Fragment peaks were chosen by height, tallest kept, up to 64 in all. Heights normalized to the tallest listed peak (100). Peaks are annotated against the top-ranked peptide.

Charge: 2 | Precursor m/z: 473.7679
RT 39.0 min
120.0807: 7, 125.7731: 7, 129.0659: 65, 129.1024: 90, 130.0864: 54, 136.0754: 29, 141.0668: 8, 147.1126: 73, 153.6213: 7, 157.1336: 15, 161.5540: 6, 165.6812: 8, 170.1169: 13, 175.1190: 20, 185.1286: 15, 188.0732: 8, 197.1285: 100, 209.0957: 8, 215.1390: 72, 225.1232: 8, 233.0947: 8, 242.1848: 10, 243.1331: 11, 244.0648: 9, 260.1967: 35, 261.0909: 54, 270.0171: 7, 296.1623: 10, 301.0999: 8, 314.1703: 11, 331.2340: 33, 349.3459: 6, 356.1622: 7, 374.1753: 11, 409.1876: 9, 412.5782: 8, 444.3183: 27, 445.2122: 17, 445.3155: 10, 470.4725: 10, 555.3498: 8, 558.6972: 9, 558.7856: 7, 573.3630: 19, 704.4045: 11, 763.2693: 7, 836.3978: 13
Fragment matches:
147.1126,y1+
260.1967,y2+
331.2340,y3+
444.3183,y4+
573.3630,y5+
704.4045,y6+
243.1331,b2+
374.1753,b3+
129.1024,y1-H2O+
130.0864,y1-NH3+
242.1848,y2-H2O+
555.3498,y5-H2O+
225.1232,b2-H2O+
356.1622,b3-H2O+
215.1390,a2+
296.1623,int. EIA-H2O
314.1703,int. EIA
445.2122,int. MEIA
Peptide call: EIMEIALK, 99%
Modifications: none | Formula: C42H75N9O13S | Monoisotopic mass: 945.5205 Da | Mass error: +0.8 ppm | Intensity explained: 51% | Cleavages seen: 6 of 7 | Precursor neutral mass: 945.521 Da | Stretches of unproven order: E1-I2

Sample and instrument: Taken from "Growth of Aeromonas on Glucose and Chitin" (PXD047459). The study's record names Aeromonas bestiarum and Aeromonas rivuli. Sample conditions: strain: DSM 13956; material: culture supernatant (secretome); medium: M9 minimal medium with amorphous chitin 0.5 g/L. Peptides were produced with trypsin as the protease. Run on Q Exactive HF, fragmented with HCD.